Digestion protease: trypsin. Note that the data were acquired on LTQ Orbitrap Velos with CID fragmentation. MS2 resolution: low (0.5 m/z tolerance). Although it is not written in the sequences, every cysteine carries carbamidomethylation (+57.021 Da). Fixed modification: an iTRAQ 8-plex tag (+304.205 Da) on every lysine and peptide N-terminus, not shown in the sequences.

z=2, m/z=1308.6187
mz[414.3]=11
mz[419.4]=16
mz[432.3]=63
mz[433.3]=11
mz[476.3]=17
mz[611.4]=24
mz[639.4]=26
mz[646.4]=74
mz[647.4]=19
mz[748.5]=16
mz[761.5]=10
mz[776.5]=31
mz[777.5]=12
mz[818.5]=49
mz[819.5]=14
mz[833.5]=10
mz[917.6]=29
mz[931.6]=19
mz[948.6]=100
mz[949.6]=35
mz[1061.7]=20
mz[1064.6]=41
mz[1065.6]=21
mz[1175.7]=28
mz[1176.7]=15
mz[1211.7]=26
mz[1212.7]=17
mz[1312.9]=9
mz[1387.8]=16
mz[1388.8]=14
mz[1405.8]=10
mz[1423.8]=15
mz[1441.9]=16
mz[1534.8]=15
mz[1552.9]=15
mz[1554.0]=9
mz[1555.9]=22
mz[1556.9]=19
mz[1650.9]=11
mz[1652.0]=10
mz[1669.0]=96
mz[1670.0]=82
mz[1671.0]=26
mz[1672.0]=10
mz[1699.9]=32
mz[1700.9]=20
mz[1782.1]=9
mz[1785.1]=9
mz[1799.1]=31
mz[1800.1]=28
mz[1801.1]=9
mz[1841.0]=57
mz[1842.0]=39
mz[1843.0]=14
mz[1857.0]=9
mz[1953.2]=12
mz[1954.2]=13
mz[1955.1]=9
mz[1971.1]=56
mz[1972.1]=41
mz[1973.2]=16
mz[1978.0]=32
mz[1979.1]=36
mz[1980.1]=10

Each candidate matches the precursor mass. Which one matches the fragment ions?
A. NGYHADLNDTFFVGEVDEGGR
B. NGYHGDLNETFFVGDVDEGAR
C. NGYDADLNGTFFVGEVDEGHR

Answer: B
Matched b and y ions stand at 16 for A, 26 for B and 6 for C.

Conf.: secure, 99%
Assigned peaks:
- 414.3: y4-H2O
- 419.4: b1
- 432.3: y4
- 433.3: y4+i
- 476.3: b2
- 611.4: a3
- 639.4: b3
- 646.4: y6
- 647.4: y6+i
- 748.5: a4
- 761.5: y7
- 776.5: b4
- 777.5: b4+i
- 818.5: y8
- 819.5: y8+i
- 833.5: b5
- 917.6: y9
- 931.6: b6-NH3
- 948.6: b6
- 949.6: b6+i
- 1061.7: b7
- 1064.6: y10
- 1065.6: y10+i
- 1175.7: b8
- 1176.7: b8+i
- 1211.7: y11
- 1212.7: y11+i
- 1387.8: b10-H2O
- 1405.8: b10
- 1423.8: y13-H2O
- 1441.9: y13
- 1534.8: b11-H2O
- 1552.9: b11
- 1554.0: b11+i
- 1555.9: y14
- 1556.9: y14+i
- 1650.9: y15-H2O
- 1652.0: y15-H2O+i
- 1669.0: y15
- 1670.0: y15+i
- 1699.9: b12
- 1700.9: b12+i
- 1799.1: b13
- 1800.1: b13+i
- 1841.0: y17
- 1842.0: y17+i
- 1971.1: b15
- 1972.1: b15+i
- 1978.0: y18
- 1979.1: y18+i